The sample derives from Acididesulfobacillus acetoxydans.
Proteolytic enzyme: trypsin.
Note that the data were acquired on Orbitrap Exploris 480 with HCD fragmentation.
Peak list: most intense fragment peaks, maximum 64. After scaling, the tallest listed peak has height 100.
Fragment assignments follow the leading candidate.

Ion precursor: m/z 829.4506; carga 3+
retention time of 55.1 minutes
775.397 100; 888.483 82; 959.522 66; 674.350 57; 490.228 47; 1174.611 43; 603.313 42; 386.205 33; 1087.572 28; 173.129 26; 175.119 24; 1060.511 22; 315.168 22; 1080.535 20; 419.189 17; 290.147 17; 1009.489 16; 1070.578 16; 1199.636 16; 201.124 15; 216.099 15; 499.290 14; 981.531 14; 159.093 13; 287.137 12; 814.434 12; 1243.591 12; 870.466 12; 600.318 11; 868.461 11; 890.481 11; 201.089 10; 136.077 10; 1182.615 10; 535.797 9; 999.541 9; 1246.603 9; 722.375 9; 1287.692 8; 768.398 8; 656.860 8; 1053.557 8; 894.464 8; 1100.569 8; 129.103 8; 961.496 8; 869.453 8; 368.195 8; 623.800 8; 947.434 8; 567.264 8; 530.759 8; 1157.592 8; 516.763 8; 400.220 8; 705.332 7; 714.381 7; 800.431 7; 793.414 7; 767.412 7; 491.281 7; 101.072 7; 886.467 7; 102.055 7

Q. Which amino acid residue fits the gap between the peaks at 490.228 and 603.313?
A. Spacing 113.085 -> leucine or isoleucine (L/I), residue mass 113.084.

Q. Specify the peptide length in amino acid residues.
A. Its length is 24 residues.

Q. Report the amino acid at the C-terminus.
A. R, arginine.

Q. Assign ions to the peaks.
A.
175.12  y1
290.15  y2
419.19  y3
490.23  y4
603.31  y5
674.35  y6
775.40  y7
888.48  y8
959.52  y9
1087.57  y10
1174.61  y11
1287.69  y12
800.43  y23³⁺
201.12  b2
315.17  b3
386.21  b4
499.29  b5
714.38  b7
886.47  b9
1199.64  b12
870.47  y8-H2O
1157.59  y11-NH3
368.20  b4-H2O
767.41  b8-H2O
768.40  b8-NH3
868.46  b9-H2O
1053.56  b11-NH3
1182.62  b12-NH3
173.13  a2
201.09  internal AE
216.10  internal NT
287.14  internal NTA
400.22  internal ALNT
101.07  Imm-Q
102.06  Imm-E

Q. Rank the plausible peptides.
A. SLNALNTATLAELSQALTALAEDR [secure, 99%]
Further peaks fit a co-eluting peptide: IPENPHDSAVWYADTAAEFEVK, 3+, precursor 830.40. Ions: y6 722.38, y7 793.41, y8 894.46, y9 1009.49, b10 1060.51, y11 1243.59